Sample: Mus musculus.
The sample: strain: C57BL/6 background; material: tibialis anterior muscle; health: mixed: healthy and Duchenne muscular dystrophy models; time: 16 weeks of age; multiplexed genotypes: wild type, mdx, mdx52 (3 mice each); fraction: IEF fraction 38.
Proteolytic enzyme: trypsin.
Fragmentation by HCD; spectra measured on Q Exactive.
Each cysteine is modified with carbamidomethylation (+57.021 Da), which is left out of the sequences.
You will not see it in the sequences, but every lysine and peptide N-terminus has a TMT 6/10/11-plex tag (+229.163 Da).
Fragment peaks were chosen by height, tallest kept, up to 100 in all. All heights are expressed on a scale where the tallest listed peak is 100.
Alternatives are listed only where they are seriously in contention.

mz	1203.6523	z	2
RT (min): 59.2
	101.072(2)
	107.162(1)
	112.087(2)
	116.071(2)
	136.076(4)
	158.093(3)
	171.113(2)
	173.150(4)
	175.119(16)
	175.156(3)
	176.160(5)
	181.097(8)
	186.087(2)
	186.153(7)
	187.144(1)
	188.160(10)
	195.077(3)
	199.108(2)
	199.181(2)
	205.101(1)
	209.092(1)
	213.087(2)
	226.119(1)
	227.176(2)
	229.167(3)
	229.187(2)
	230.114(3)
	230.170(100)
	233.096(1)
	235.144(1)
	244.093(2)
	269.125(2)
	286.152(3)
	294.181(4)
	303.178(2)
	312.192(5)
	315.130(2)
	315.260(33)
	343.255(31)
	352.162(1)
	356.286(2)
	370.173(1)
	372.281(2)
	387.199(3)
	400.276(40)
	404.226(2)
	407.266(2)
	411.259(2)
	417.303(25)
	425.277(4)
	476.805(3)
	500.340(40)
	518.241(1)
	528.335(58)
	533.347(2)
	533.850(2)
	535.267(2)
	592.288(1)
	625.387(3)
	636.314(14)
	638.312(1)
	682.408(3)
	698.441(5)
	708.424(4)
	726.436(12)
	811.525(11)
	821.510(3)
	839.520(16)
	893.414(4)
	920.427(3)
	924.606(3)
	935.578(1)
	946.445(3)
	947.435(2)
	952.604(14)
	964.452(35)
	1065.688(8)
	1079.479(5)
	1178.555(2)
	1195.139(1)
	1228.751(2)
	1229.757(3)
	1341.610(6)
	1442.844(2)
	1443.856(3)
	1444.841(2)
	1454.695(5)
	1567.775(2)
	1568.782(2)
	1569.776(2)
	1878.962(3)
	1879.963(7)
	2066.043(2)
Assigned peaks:
- 230.17: whole tag
- 528.34: b(3)
- 400.28: b(2)
- 500.34: a(3)
- 964.45: y(9)
- 315.26: a(1)
- 343.26: b(1)
- 839.52: b(6)
- 175.12: y(1)
- 952.60: b(7)
- 636.31: y(5)
- 726.44: b(5)
- 811.53: a(6)
- 181.10: PT-H2O internal
- 1065.69: b(8)
- 1341.61: y(12)
- 698.44: a(5)
- 1079.48: y(10)
- 1454.70: y(13)
- 312.19: PTL internal
- 708.42: b(5)-H2O
- 893.41: y(8)
- 294.18: PTL-H2O internal
- 136.08: imm. Y
- 425.28: PTLL internal
- 230.11: TQ internal
- 924.61: a(7)
- 387.20: y(3)-NH3
- 286.15: y(2)-NH3
- 1878.96: y(17)
- 1443.86: b(11) M+1
- 158.09: y(1)-NH3
- 625.39: b(4)
- 1229.76: b(9) M+1
- 821.51: b(6)-H2O
- 946.45: y(9)-H2O
- 303.18: y(2)
- 1178.56: y(11)
- 171.11: PT-CO internal
- 1442.84: b(11)
- 372.28: a(2)
- 1569.78: y(14) M+2
- 1228.75: b(9)
- 227.18: LL internal
- 404.23: y(3)
- 199.11: PT internal
- 1568.78: y(14) M+1
- 199.18: LL-CO internal
- 112.09: imm. R-NH3
- 1567.78: y(14)
- 101.07: imm. Q
- 186.09: GQ internal
- 535.27: y(4)
- 315.13: DAGA internal
- 244.09: DAG internal
- 1195.14: precursor-NH3++
- 205.10: TM-CO internal
- 233.10: TM internal
- 935.58: b(7)-NH3
- 518.24: y(4)-NH3
- 226.12: QP internal
Leading candidate: IGQPTLLLYVDAGAETMTQR - 0.99
Mods: only the fixed ones; Molecular formula: C103[13C]4H177N26[15N]O33S; Mass error: +3.0 ppm; Source protein: Adenylate kinase isoenzyme 1 (Ak1, Q9R0Y5); Protein's organism: Mus musculus; Residues the ladder does not order: G13-E15